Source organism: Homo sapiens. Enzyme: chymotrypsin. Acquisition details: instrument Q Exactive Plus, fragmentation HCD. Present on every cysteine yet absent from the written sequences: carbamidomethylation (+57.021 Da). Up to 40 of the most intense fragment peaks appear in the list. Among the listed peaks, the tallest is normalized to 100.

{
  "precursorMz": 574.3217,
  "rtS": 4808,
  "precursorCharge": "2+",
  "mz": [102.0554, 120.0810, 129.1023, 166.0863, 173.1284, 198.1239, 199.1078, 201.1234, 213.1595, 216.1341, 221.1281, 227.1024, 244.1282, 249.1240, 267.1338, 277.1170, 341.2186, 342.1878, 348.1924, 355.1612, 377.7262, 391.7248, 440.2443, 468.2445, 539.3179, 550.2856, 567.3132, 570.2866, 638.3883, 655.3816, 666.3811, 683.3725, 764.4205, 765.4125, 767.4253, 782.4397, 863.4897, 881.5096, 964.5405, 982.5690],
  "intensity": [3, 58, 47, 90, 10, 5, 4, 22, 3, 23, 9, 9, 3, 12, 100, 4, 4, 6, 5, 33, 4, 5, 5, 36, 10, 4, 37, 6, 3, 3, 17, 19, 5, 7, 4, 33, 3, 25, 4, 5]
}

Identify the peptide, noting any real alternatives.
SKPEQLVVTF
Confidence: confident

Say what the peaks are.
102.0554 immonium E | 120.0810 immonium F | 166.0863 y(1) | 173.1284 internal VT-CO | 198.1239 b(2)-H2O | 199.1078 b(2)-NH3 | 201.1234 internal VT | 213.1595 internal LV | 216.1341 b(2) | 227.1024 internal PE | 249.1240 y(2)-H2O | 267.1338 y(2) | 341.2186 internal QLV | 342.1878 b(6)++ | 348.1924 y(3)-H2O | 355.1612 internal PEQ | 391.7248 b(7)++ | 468.2445 internal PEQL | 567.3132 internal PEQLV | 570.2866 b(5) | 655.3816 a(6) | 666.3811 internal PEQLVV | 683.3725 b(6) | 765.4125 b(7)-NH3 | 782.4397 b(7) | 881.5096 b(8) | 964.5405 b(9)-H2O

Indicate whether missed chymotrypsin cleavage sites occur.
1, on the C-terminal side of L6.

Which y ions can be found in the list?
y1 and y2.

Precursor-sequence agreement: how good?
The m/z calculates to 574.3215, so the error is +0.3 ppm.

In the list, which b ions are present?
b2, b5, b6, b7 and b8.